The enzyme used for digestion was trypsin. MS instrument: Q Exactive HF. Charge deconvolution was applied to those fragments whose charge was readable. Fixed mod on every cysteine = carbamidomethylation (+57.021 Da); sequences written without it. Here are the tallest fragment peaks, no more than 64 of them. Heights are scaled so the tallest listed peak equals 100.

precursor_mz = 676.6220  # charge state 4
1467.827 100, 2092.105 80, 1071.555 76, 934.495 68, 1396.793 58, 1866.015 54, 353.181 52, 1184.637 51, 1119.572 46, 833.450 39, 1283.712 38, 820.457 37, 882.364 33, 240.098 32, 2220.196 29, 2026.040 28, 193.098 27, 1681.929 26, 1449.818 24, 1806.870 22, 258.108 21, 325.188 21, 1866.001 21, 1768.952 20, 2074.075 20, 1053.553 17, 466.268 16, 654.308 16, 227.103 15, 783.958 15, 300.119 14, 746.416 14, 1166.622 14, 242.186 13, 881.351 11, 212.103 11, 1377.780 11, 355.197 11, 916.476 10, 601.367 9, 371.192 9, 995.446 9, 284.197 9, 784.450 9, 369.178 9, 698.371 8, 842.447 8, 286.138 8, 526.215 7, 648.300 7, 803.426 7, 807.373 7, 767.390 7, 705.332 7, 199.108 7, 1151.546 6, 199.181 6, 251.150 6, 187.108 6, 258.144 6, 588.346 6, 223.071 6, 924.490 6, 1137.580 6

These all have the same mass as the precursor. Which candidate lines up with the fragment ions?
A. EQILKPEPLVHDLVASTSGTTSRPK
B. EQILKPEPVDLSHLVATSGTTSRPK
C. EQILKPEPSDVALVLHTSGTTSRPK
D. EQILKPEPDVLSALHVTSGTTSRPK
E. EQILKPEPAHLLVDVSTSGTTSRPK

C, i.e. EQILKPEPSDVALVLHTSGTTSRPK.

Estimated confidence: 99%
Identified fragments:
* 1467.827 = y14
* 2092.105 = y20
* 1071.555 = y10
* 934.495 = y9
* 1396.793 = y13
* 1866.015 = y18
* 353.181 = b3-18
* 1184.637 = y11
* 1119.572 = b10-18
* 833.450 = y8
* 1283.712 = y12
* 820.457 = b7-18
* 240.098 = b2-18
* 2220.196 = y21
* 1681.929 = y16
* 1449.818 = y14-18
* 258.108 = b2
* 1768.952 = y17
* 1053.553 = y10-18
* 466.268 = y13^3
* 227.103 = int. PE
* 783.958 = y15^2
* 300.119 = int. PSD
* 746.416 = y7
* 1166.622 = y11-18
* 242.186 = int. LK
* 355.197 = int. KPE
* 916.476 = y9-18
* 371.192 = b3
* 284.197 = int. VAL
* 286.138 = int. DVA
* 526.215 = int. PEPSD
* 199.108 = int. PE-28
* 251.150 = int. LH
* 588.346 = y5
* 1137.580 = b10